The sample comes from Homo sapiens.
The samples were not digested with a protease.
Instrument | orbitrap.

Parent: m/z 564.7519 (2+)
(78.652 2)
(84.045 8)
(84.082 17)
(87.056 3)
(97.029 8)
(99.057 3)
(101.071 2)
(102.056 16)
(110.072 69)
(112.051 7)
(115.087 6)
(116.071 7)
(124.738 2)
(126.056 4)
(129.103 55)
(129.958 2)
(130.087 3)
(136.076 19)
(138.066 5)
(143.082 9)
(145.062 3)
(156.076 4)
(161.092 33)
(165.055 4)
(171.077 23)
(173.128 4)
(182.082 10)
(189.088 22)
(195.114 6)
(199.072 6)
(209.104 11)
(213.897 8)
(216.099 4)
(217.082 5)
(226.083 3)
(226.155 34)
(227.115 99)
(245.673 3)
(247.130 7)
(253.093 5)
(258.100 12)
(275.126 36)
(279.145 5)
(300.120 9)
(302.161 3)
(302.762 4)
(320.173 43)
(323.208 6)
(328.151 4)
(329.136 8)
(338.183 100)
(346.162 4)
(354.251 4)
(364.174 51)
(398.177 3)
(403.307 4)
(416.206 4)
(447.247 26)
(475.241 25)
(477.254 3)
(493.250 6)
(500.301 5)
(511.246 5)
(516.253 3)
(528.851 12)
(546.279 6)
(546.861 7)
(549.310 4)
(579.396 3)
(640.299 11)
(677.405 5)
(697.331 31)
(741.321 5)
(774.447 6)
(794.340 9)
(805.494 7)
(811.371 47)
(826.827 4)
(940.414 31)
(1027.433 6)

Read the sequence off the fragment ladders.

Precursor: m/z 564.7519; charge: 2+; neutral mass: 1127.489 Da.

y series, C-terminal end first, starting from the mass of water plus a proton (19.018):
y1 182.082: +163.064 = Y
y(n) 640.299: +458.217 = an unassigned stretch
y(n) 697.331: +57.032 = G
y(n) 811.371: +114.040 = N
y(n) 940.414: +129.043 = E
y(n) 1027.433: +87.019 = S
What is left from the last y ion to MH+: 101.06 = T

Sequence with mass gaps: TSENG[458.217 Da]Y.

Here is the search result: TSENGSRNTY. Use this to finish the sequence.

458.217 = SRNT (calculated 458.224)
The peptide's calculated mass is 1127.484 Da.

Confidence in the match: 99%
Fragment ions:
182.082  y1
640.299  y5
697.331  y6
811.371  y7
940.414  y8
1027.433  y9
189.088  b2
794.340  y7-NH3
171.077  b2-H2O
300.120  b3-H2O
161.092  a2
84.045  immonium E-H2O
87.056  immonium N
102.056  immonium E
136.076  immonium Y